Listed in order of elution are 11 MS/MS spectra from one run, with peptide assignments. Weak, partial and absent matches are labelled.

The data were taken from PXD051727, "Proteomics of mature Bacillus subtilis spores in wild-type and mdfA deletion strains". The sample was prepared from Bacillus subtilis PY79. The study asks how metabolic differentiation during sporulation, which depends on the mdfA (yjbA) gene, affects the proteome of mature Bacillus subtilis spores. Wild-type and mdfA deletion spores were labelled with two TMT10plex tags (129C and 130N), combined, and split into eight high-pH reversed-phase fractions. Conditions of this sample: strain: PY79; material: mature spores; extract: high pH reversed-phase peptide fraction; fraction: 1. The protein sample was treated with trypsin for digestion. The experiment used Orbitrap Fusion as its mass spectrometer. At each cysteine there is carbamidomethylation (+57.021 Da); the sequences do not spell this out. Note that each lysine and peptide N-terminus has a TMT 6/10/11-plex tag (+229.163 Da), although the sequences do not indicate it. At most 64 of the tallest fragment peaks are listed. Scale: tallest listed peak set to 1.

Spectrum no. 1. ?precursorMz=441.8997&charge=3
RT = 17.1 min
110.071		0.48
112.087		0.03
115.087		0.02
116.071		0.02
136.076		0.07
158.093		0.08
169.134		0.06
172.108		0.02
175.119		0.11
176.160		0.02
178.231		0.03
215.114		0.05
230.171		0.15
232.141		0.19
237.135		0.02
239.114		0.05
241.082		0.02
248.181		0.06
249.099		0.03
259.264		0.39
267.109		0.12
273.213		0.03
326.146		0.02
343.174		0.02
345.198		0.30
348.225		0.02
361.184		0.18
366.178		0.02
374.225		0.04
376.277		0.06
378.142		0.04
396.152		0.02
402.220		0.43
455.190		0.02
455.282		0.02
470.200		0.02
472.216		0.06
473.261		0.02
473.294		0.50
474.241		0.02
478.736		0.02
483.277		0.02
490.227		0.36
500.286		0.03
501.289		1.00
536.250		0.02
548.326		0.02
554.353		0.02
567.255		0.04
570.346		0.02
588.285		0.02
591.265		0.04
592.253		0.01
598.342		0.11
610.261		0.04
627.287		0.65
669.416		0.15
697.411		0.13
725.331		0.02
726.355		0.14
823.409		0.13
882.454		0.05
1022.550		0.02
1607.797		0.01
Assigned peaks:
175.119,y1 +R
232.141,y2 +G
361.184,y3 +E
490.227,y4 +E
627.287,y5 +H
726.355,y6 +V
823.409,y7 +P
345.198,b1 +N(+0.98)
402.220,b2 +G
501.289,b3 +V
598.342,b4 +P
697.411,b5 +V
158.093,y1-NH3
215.114,y2-NH3
343.174,y3-H2O
472.216,y4-H2O
610.261,y5-NH3
483.277,b3-H2O
374.225,a2
473.294,a3
570.346,a4
669.416,a5
237.135,int. VH
239.114,int. HE-CO
249.099,int. HE-H2O
267.109,int. HE
366.178,int. VHE
378.142,int. HEE-H2O
396.152,int. HEE
110.071,imm H
112.087,imm R-NH3
230.171,whole tag
Possible identities:
1. N(+0.98)GVPVHEEGR: 0.99
Formula: C53[13C]4H91N16[15N]O19 | Monoisotopic mass: 1322.6782 Da | Backbone bonds with an ion: 9 of 9 | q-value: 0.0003 | Taxon: Bacillus subtilis | Order taken from the database: none

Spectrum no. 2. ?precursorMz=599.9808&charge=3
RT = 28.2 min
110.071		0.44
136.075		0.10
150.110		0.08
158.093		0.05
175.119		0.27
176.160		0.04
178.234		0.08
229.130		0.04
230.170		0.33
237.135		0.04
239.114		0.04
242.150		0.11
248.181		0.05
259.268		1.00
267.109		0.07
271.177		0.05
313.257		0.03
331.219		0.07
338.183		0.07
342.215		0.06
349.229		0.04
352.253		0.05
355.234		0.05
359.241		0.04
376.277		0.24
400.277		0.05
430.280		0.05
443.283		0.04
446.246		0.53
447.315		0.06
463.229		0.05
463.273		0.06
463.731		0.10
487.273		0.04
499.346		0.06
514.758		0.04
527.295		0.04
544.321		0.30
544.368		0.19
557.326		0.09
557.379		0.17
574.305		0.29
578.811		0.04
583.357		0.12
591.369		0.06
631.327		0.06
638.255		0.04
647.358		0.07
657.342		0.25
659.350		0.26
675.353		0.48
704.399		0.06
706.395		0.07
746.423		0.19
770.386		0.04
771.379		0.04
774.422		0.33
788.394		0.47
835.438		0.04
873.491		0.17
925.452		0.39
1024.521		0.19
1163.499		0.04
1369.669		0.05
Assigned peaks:
175.119,y1 +R
359.241,y3 +AI
430.280,y4 +A
544.321,y5 +N
659.350,y6 +D
788.394,y7 +E
925.452,y8 +H
463.229,y8++
1024.521,y9 +V
331.219,b1 +T
446.246,b2 +N(+0.98)
574.305,b3 +Q
675.353,b4 +T
774.422,b5 +V
873.491,b6 +V
158.093,y1-NH3
271.177,y2-NH3
342.215,y3-NH3
527.295,y5-NH3
770.386,y7-H2O
657.342,b4-H2O
647.358,a4
746.423,a5
237.135,int. VH
239.114,int. HE-CO
267.109,int. HE
110.071,imm H
230.170,whole tag
Possible identities:
1. TN(+0.98)QTVVHEDNAAIR: 0.99
Formula: C72[13C]4H125N22[15N]O27 | Monoisotopic mass: 1796.9220 Da | Backbone bonds with an ion: 12 of 13 | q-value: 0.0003 | Taxon: Bacillus subtilis | Order taken from the database: A12-I13

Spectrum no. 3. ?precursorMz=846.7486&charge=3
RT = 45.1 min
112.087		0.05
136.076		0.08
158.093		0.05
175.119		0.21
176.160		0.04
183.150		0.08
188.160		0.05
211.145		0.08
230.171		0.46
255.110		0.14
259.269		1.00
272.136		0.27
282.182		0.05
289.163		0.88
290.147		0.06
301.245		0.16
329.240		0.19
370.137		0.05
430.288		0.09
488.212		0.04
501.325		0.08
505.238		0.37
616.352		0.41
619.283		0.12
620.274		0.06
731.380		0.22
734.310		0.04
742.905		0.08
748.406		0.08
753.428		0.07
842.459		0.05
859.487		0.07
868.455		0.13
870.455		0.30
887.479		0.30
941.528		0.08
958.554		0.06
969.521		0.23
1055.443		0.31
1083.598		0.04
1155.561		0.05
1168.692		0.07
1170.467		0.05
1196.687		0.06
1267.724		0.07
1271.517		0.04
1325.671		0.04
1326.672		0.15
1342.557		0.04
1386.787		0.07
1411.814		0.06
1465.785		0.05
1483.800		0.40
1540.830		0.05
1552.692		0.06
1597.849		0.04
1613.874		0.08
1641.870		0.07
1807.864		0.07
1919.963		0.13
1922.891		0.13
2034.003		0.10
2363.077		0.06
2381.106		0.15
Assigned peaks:
175.119,y1 +R
289.163,y2 +N
505.238,y4 +TN(+0.98)
734.310,y6 +NN(+0.98)
1055.443,y9 +GTY
1170.467,y10 +D
1271.517,y11 +T
1342.557,y12 +A
1552.692,y14 +PL
1807.864,y16 +RV
1922.891,y17 +D
329.240,b1 +V
430.288,b2 +T
501.325,b3 +A
616.352,b4 +D
731.380,b5 +D
887.479,b6 +R
1083.598,b8 +VP
1196.687,b9 +L
1267.724,b10 +A
1483.800,b12 +TD
1540.830,b13 +G
1641.870,b14 +T
2034.003,b17 +YNN(+0.98)
158.093,y1-NH3
272.136,y2-NH3
488.212,y4-NH3
870.455,b6-NH3
969.521,b7-NH3
1465.785,b12-H2O
301.245,a1
859.487,a6
1168.692,a9
1613.874,a14
183.150,int. PL-CO
211.145,int. PL
282.182,int. PLA
112.087,imm R-NH3
136.076,imm Y
230.171,whole tag
Possible identities:
1. VTADDRVPLATDGTYNN(+0.98)TN(+0.98)NR: 0.80
2. VTADDRVPLATDGTYN(+0.98)NTN(+0.98)NR: 0.20
Too few site-determining ions to place the modification firmly.
Taxon: Bacillus subtilis

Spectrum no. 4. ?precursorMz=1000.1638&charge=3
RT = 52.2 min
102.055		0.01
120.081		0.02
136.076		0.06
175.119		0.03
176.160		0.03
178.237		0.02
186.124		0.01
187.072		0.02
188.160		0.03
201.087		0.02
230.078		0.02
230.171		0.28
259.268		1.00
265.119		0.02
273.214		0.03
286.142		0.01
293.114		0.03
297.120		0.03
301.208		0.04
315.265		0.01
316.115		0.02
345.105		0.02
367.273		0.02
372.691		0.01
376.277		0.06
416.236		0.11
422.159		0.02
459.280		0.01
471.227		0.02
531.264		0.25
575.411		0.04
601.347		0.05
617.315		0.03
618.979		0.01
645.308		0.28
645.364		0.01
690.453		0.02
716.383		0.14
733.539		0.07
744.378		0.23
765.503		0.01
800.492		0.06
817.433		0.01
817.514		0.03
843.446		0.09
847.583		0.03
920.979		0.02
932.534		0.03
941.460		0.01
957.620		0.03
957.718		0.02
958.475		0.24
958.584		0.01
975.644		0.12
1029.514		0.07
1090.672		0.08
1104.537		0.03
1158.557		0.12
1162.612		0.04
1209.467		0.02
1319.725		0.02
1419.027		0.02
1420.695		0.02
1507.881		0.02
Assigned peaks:
376.277,y1 +K
733.539,y2 +K
367.273,y2++
847.583,y3 +N
975.644,y4 +Q
1090.672,y5 +D
301.208,b1 +A
416.236,b2 +D
531.264,b3 +D
645.308,b4 +N
744.378,b5 +V
843.446,b6 +V
958.475,b7 +D
1029.514,b8 +A
1158.557,b9 +E
273.214,a1
617.315,a4
716.383,a5
187.072,int. DA
201.087,int. AE
230.078,int. DN
265.119,int. EY-CO
286.142,int. VDA
293.114,int. EY
316.115,int. DAE
345.105,int. DDN
422.159,int. EYE
102.055,imm E
136.076,imm Y
230.171,whole tag
Possible identities:
1. ADDNVVDAEYEEVNDDQNKK with an M+1 precursor: 0.60
2. ADDNVVDAEYEEVN(+0.98)DDQNKK: 0.40
A deamidated peptide is hard to tell from a heavier isotope of the unmodified one.
Taxon: Bacillus subtilis

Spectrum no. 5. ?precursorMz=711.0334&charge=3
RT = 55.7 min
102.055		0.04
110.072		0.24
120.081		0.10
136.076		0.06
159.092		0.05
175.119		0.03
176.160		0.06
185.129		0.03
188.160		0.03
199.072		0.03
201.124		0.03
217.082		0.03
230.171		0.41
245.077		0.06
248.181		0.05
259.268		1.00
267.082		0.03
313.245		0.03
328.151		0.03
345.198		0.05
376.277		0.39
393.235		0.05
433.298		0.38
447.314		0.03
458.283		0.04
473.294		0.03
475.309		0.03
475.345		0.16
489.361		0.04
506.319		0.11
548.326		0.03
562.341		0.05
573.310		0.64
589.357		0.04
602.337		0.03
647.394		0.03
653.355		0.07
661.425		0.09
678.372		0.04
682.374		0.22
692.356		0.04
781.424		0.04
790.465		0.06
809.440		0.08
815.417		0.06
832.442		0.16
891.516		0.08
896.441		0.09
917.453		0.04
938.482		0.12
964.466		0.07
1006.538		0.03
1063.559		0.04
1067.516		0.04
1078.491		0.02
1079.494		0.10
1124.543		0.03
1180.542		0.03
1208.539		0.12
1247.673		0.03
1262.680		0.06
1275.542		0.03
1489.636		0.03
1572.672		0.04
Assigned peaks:
376.277,y1 +K
475.345,y2 +V
661.425,y3 +W
790.465,y4 +E
891.516,y5 +T
1006.538,y6 +N(+0.98)
1063.559,y7 +G
345.198,b1 +D
458.283,b2 +L
573.310,b3 +D
809.440,b5 +HV
938.482,b6 +E
1067.516,b7 +E
1124.543,b8 +G
692.356,b4-H2O
102.055,imm E
110.072,imm H
159.092,imm W
230.171,whole tag
Possible identities:
1. DLDHVEEGN(+0.98)TEWVK with an M+1 precursor: 0.85
Formula: C88[13C]8H146N20[15N]2O32 | Monoisotopic mass: 2129.0683 Da | Backbone bonds with an ion: 12 of 13 | Taxon: Bacillus subtilis | Order taken from the database: H4-V5

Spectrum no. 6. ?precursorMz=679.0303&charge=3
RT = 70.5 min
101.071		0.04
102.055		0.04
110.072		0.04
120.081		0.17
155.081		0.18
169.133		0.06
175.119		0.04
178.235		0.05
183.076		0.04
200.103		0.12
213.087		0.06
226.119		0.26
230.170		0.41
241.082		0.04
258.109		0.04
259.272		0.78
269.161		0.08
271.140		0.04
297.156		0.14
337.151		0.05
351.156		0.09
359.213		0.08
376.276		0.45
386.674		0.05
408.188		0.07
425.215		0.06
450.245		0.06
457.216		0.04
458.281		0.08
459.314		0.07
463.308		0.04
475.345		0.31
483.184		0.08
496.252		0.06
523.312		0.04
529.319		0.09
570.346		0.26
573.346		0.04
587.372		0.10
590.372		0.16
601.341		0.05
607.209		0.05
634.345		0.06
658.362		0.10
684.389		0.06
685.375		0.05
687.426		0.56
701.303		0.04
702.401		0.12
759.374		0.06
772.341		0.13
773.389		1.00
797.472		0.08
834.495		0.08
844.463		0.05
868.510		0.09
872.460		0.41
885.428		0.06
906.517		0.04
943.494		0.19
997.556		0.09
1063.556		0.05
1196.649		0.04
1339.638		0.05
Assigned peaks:
376.276,y1 +K
475.345,y2 +V
590.372,y3 +D
687.426,y4 +P
834.495,y5 +F
359.213,b1 +E
458.281,b2 +V
529.319,b3 +A
658.362,b4 +E
773.389,b5 +D
872.460,b6 +V
943.494,b7 +A
573.346,y3-NH3
844.463,a6
200.103,int. AQ
213.087,int. PD
258.109,int. QE
101.071,imm Q
102.055,imm E
120.081,imm F
230.170,whole tag
Possible identities:
1. EVAEDVAQEFPDVK with an M+1 precursor: 0.98
Formula: C85[13C]8H146N18[15N]2O30 | Monoisotopic mass: 2033.0723 Da | Backbone bonds with an ion: 12 of 13 | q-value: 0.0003 | Taxon: Bacillus subtilis | Order taken from the database: Q8-E9

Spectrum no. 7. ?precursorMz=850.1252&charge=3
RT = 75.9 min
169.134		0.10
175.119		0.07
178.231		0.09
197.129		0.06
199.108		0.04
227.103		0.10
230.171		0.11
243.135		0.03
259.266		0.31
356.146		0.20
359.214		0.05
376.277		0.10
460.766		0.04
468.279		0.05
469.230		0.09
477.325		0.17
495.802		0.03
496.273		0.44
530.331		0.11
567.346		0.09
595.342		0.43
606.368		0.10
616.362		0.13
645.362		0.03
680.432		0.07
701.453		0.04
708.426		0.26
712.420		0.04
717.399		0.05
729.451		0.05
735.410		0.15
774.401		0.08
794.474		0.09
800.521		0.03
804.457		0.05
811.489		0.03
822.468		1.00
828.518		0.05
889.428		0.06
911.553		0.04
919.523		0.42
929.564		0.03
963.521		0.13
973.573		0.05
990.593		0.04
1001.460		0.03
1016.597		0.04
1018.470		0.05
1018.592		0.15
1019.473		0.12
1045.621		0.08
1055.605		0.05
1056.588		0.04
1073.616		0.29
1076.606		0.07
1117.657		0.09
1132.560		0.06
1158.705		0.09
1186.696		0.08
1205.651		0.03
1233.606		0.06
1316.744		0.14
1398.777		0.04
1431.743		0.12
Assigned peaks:
175.119,y1 +R
530.331,y4 +LIE
645.362,y5 +D
774.401,y6 +E
889.428,y7 +D
1018.470,y8 +E
616.362,b3 +RTE
729.451,b4 +I
828.518,b5 +V
929.564,b6 +T
1016.597,b7 +S
1073.616,b8 +G
1186.696,b9 +L
712.420,b4-NH3
811.489,b5-NH3
911.553,b6-H2O
1055.605,b8-H2O
1056.588,b8-NH3
1398.777,b11-H2O
701.453,a4
800.521,a5
1045.621,a8
1158.705,a9
230.171,whole tag
1019.473,y8 iso1
Possible identities:
1. RTEIVTSGLETIEDEDLIER with an M+1 precursor: 0.90
Formula: C105[13C]4H184N27[15N]O41 | Monoisotopic mass: 2546.3278 Da | Backbone bonds with an ion: 13 of 19 | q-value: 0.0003 | Taxon: Bacillus subtilis | Order taken from the database: R1-E3, E10-I12, L17-E19

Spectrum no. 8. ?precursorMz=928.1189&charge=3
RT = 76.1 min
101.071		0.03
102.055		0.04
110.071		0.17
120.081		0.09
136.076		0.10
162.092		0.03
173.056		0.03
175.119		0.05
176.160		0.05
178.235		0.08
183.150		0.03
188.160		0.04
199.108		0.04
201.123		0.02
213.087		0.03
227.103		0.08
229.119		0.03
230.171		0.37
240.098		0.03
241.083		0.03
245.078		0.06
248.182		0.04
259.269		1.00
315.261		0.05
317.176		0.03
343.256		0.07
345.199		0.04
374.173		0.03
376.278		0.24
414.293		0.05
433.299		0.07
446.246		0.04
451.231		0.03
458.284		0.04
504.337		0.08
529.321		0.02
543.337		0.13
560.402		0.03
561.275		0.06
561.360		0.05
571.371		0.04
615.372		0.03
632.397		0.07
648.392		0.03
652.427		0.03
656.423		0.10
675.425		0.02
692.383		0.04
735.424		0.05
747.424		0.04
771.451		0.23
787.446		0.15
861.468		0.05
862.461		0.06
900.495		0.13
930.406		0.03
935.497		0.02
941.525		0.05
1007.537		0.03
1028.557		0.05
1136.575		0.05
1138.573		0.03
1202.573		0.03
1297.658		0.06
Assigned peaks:
376.278,y1 +K
504.337,y2 +Q
632.397,y3 +Q
747.424,y4 +D
861.468,y5 +N
343.256,b1 +I
414.293,b2 +A
543.337,b3 +E
656.423,b4 +L
771.451,b5 +D
900.495,b6 +E
1028.557,b7 +Q
615.372,y3-NH3
1297.658,b10-CH4SO
315.261,a1
374.173,int. PEF
101.071,imm Q
102.055,imm E
120.081,imm F
230.171,whole tag
Possible identities:
1. IAELDEQM(+15.99)ADPEFWNDQQK with an M+1 precursor: 0.85
2. IAELDEQMADPEFW(+15.99)NDQQK with an M+1 precursor: 0.10
Too few site-determining ions to place the modification firmly.
Formula: C116[13C]8H187N27[15N]2O41S | Monoisotopic mass: 2780.3369 Da | Backbone bonds with an ion: 12 of 18 | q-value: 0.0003 | Taxon: Bacillus subtilis | Order taken from the database: M8-W14

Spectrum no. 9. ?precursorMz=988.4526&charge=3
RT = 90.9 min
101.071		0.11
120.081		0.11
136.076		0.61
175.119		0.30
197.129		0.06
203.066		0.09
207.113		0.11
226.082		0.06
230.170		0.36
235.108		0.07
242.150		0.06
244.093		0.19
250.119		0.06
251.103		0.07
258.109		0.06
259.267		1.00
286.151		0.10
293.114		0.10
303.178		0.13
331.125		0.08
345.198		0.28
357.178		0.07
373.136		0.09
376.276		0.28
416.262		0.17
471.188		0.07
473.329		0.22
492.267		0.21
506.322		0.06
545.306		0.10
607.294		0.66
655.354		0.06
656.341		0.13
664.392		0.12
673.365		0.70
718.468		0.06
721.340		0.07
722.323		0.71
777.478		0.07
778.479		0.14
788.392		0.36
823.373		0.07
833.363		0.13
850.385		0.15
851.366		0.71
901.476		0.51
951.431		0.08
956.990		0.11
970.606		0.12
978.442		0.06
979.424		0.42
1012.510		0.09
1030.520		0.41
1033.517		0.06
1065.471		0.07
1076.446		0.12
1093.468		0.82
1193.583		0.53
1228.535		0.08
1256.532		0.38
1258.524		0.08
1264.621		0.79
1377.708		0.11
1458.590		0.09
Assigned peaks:
175.119,y1 +R
303.178,y2 +Q
416.262,y3 +I
545.306,y4 +E
673.365,y5 +Q
788.392,y6 +D
901.476,y7 +I
1030.520,y8 +E
1193.583,y9 +Y
1264.621,y10 +A
1377.708,y11 +I
345.198,b1 +D
492.267,b2 +F
607.294,b3 +N(+0.98)
722.323,b4 +N(+0.98)
851.366,b5 +E
979.424,b6 +Q
1093.468,b7 +N
1256.532,b8 +Y
1458.590,b10 +SD
286.151,y2-NH3
655.354,y5-H2O
656.341,y5-NH3
1012.510,y8-H2O
1076.446,b7-NH3
823.373,a5
951.431,a6
1065.471,a7
1228.535,a8
203.066,int. SD
207.113,int. AY-CO
235.108,int. AY
242.150,int. QI
244.093,int. DQ
251.103,int. YS
258.109,int. EQ
293.114,int. YE
331.125,int. SDQ
357.178,int. DQI
373.136,int. N(+0.98)EQ
101.071,imm Q
120.081,imm F
136.076,imm Y
230.170,whole tag
Possible identities:
1. DFN(+0.98)N(+0.98)EQNYSDQIAYEIDQEIQR: 0.99
Formula: C124[13C]4H188N31[15N]O49 | Monoisotopic mass: 2962.3307 Da | Backbone bonds with an ion: 20 of 21 | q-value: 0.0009 | Taxon: Bacillus subtilis | Order taken from the database: S9-D10

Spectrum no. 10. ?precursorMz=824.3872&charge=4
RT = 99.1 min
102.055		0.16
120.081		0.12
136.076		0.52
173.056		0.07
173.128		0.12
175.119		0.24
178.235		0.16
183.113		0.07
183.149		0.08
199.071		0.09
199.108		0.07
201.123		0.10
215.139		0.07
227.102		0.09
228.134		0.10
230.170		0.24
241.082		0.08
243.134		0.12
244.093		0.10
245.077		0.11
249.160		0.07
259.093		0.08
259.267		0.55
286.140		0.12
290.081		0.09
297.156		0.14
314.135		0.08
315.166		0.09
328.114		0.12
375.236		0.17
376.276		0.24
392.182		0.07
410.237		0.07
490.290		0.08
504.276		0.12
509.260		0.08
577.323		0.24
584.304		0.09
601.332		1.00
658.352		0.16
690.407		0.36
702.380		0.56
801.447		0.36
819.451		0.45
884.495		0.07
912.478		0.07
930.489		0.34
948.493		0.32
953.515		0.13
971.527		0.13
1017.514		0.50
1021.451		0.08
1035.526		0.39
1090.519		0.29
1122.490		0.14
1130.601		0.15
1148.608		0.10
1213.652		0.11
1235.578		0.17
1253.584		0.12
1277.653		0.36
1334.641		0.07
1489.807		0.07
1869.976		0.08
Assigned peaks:
175.119,y1 +R
375.236,y3 +SI
504.276,y4 +E
601.332,y5 +P
702.380,y6 +T
801.447,y7 +V
930.489,y8 +E
1090.519,y9 +C
1253.584,y10 +Y
490.290,b2 +IM(+15.99)
577.323,b3 +S
690.407,b4 +L
819.451,b5 +E
948.493,b6 +E
1035.526,b7 +S
1148.608,b8 +L
1277.653,b9 +E
584.304,y5-NH3
912.478,y8-H2O
1235.578,y10-H2O
884.495,b6-CH4SO
971.527,b7-CH4SO
1017.514,b7-H2O
1130.601,b8-H2O
1213.652,b9-CH4SO
1489.807,b11-CH4SO
173.128,int. SL-CO
183.113,int. SL-H2O
199.108,int. TP
201.123,int. SL
215.139,int. LE-CO
227.102,int. PE
228.134,int. LN
241.082,int. EE-H2O
243.134,int. LE
244.093,int. NE
245.077,int. ED
259.093,int. EE
290.081,int. CE
314.135,int. PES
102.055,imm E
136.076,imm Y
230.170,whole tag
Possible identities:
1. IM(+15.99)SLEESLEYLNEDEYCEVTPESIR with an M+1 precursor: 0.95
Formula: C138[13C]4H222N31[15N]O53S2 | Monoisotopic mass: 3292.5206 Da | Backbone bonds with an ion: 17 of 24 | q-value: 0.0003 | Taxon: Bacillus subtilis | Order taken from the database: I1-M2, Y10-E15, S23-I24

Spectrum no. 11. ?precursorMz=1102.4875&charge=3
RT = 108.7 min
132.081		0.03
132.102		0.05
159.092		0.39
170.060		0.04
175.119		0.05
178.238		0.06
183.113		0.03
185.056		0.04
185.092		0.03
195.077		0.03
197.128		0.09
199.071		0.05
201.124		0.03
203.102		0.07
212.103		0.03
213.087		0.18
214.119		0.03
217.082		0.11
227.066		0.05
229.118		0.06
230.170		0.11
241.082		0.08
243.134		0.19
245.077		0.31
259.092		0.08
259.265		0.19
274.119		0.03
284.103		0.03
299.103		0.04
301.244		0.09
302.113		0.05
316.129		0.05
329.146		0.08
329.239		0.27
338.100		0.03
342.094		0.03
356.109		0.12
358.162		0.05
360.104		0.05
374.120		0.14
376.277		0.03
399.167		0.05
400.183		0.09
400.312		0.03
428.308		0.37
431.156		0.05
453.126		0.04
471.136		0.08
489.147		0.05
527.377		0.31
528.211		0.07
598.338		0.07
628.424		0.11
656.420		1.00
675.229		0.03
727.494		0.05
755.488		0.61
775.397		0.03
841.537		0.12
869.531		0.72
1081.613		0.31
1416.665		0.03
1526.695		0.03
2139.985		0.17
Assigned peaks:
132.102,y1 +L
329.239,b1 +V
428.308,b2 +V
527.377,b3 +V
656.420,b4 +E
755.488,b5 +V
869.531,b6 +N
1081.613,b8 +PD
243.134,y2-H2O
301.244,a1
400.312,a2
628.424,a4
727.494,a5
841.537,a6
185.092,int. PD-CO
201.124,int. VE-CO
212.103,int. NP
213.087,int. PD
214.119,int. VN
217.082,int. ED-CO
227.066,int. ED-H2O
229.118,int. VE
241.082,int. EE-H2O
245.077,int. ED
259.092,int. EE
274.119,int. DW-CO
302.113,int. DW
316.129,int. WE
342.094,int. EDD-H2O
356.109,int. EED-H2O
358.162,int. DEL
360.104,int. EDD
374.120,int. EED
399.167,int. PDW
431.156,int. DWE
489.147,int. EEDD
528.211,int. PDWE
159.092,imm W
230.170,whole tag
Possible identities:
1. VVVEVNPDWEEDDEEDWEDELDEEL: 0.90
Formula: C140[13C]4H206N29[15N]O59 | Monoisotopic mass: 3304.4146 Da | Backbone bonds with an ion: 8 of 24 | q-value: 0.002 | Taxon: Bacillus subtilis | Peptide ends: one end was not made by the enzyme | Order taken from the database: P7-D8, W9-E24